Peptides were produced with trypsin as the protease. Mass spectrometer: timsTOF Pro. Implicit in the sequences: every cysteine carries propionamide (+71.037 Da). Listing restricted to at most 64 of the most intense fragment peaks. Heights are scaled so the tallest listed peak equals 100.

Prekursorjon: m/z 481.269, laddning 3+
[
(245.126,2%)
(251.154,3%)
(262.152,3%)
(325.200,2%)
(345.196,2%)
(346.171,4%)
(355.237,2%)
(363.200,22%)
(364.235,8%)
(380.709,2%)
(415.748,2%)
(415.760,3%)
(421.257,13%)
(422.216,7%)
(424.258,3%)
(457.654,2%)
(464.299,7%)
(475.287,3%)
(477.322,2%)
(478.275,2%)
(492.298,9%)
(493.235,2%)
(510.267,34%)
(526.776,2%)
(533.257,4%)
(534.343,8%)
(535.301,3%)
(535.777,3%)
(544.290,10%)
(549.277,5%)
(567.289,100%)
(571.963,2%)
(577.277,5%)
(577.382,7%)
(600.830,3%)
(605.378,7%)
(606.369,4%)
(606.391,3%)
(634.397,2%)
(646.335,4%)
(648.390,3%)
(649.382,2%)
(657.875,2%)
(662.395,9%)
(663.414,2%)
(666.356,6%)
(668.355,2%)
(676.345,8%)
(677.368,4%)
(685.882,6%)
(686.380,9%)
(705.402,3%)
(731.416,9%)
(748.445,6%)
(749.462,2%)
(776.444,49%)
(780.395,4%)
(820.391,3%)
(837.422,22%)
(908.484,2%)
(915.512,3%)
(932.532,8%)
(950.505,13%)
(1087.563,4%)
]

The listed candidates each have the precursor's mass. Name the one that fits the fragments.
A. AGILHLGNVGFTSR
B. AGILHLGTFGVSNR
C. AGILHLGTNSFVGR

Choose A, AGILHLGNVGFTSR.

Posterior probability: 99%
Matched peaks: y2-NH3 (245.126), y2 (262.152), y3-NH3 (346.171), b4 (355.237), y3 (363.200), int ILH (364.235), int GILH (421.257), int HLGN (422.216), a5 (464.299), int ILHL (477.322), b5 (492.298), y4-NH3 (493.235), y4 (510.267), y10-NH3 2+ (535.777), y10 2+ (544.290), y5-H2O (549.277), y5 (567.289), a6 (577.382), y11 2+ (600.830), b6 (605.378), b7 (662.395), y6 (666.356), y13-NH3 2+ (677.368), y13 2+ (685.882), y13 2+ isotope (686.380), a8 (748.445), b8 (776.444), y7 (780.395), y8-NH3 (820.391), y8 (837.422), b10-NH3 (915.512), b10 (932.532), y9 (950.505), y10 (1087.563)